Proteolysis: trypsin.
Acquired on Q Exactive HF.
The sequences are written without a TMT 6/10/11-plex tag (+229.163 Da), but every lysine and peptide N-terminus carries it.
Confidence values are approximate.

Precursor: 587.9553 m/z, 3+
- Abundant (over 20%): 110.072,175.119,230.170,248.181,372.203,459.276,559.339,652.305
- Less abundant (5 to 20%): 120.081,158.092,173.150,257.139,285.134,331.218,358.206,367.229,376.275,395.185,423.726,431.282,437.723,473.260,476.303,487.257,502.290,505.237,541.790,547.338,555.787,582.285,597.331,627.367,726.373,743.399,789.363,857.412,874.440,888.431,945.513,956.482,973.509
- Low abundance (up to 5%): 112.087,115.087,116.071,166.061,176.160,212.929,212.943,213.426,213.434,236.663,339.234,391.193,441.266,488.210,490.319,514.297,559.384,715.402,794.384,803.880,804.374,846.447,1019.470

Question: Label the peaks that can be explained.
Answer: 175.119 is y(1)+, 391.193 is y(3)+, 505.237 is y(4)+, 652.305 is y(5)+, 789.363 is y(6)+, 395.185 is y(6)++, 888.431 is y(7)+, 1019.470 is y(8)+, 743.399 is b(4)+, 372.203 is b(4)++, 874.440 is b(5)+, 437.723 is b(5)++, 973.509 is b(6)+, 487.257 is b(6)++, 555.787 is b(7)++, 794.384 is b(11)++, 158.092 is y(1)-NH3+, 488.210 is y(4)-NH3+, 597.331 is b(3)-NH3+, 726.373 is b(4)-NH3+, 857.412 is b(5)-NH3+, 956.482 is b(6)-NH3+, 715.402 is a(4)+, 846.447 is a(5)+, 945.513 is a(6)+, 582.285 is precursor-NH3+++, 257.139 is internal-HF-CO, 285.134 is internal-HF, 110.072 is immonium H, 112.087 is immonium R-NH3, 120.081 is immonium F, 230.170 is intact tag

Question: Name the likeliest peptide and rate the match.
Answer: RNNEMVHFNTDR (firm, 99%)

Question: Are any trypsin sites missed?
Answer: 1: after R1.

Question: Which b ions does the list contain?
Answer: b4, b5, b6, b7 and b11.